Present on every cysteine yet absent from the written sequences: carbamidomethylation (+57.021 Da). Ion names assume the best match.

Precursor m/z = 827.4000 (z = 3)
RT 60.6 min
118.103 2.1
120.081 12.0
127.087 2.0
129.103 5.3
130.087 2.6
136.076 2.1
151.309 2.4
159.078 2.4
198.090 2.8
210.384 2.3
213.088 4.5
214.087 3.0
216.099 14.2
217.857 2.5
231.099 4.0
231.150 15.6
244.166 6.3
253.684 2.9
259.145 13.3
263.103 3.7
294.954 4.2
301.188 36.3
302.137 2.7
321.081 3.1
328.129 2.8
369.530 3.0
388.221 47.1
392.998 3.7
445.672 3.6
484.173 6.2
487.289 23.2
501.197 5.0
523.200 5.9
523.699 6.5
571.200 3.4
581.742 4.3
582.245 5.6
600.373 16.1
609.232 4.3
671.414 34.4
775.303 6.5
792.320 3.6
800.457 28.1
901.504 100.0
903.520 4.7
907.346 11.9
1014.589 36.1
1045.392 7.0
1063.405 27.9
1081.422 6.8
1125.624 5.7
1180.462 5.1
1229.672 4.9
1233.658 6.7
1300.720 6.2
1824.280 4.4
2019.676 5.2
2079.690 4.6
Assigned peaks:
| m/z | ion |
|---|---|
| 244.166 | y2 +PK |
| 301.188 | y3 +G |
| 388.221 | y4 +S |
| 487.289 | y5 +V |
| 600.373 | y6 +L |
| 671.414 | y7 +A |
| 800.457 | y8 +E |
| 901.504 | y9 +T |
| 1014.589 | y10 +I |
| 1229.672 | y12 +SQ |
| 1300.720 | y13 +A |
| 213.088 | b2 +PD |
| 501.197 | b5 +SSN |
| 792.320 | b8 +SGF |
| 907.346 | b9 +D |
| 1081.422 | b11 +SS |
| 129.103 | y1-H2O |
| 130.087 | y1-NH3 |
| 1125.624 | y11-NH3 |
| 484.173 | b5-NH3 |
| 571.200 | b6-NH3 |
| 775.303 | b8-NH3 |
| 1063.405 | b11-H2O |
| 159.078 | int AS |
| 198.090 | int SQ-H2O |
| 216.099 | int SQ |
| 231.099 | int TE |
| 263.103 | int FD |
| 302.137 | int TEA |
| 120.081 | imm F |
Best hit: PDSSNSGFDSSVASQITEALVSGPK
Match probability: 0.99
Elemental formula: C104H166N28O42; Calculated monoisotopic mass: 2479.1714 Da; Precursor mass error: +2.7 ppm; Intensity explained: 78%; Bond coverage: 16 of 24; Source protein: CCR4-NOT transcription complex subunit 11 (CNOT11, Q9UKZ1); Residues: 249-273; Protein's organism: Homo sapiens; Measured neutral mass: 2479.178 Da

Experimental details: Material from Homo sapiens was analysed. Fragmentation | HCD.